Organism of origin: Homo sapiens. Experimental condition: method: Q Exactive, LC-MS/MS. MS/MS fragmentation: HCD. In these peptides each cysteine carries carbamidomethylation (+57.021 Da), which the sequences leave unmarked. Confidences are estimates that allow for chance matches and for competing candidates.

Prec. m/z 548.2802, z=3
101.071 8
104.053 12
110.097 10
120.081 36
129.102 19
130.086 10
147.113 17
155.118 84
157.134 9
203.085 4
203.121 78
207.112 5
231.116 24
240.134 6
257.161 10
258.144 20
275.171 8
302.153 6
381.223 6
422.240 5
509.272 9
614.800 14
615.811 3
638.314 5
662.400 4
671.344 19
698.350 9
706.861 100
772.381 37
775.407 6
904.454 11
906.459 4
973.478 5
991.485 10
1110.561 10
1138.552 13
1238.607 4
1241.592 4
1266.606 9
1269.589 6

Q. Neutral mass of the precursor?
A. Applying (m/z − 1.00728) × 3 yields 1641.819 Da.

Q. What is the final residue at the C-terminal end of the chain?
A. Lysine [K].

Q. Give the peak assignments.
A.
147.113 → y1+
275.171 → y2+
422.240 → y3+
509.272 → y4+
638.314 → y5+
614.800 → y10++
671.344 → y11++
706.861 → y12++
772.381 → y13++
231.116 → b2+
302.153 → b3+
129.102 → y1-H2O+
130.086 → y1-NH3+
257.161 → y2-H2O+
258.144 → y2-NH3+
698.350 → y12-NH3++
203.121 → a2+
203.085 → internal MA
101.071 → immonium Q
104.053 → immonium M
120.081 → immonium F

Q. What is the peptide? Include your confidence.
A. VMAIGRTFEESFQK (99%)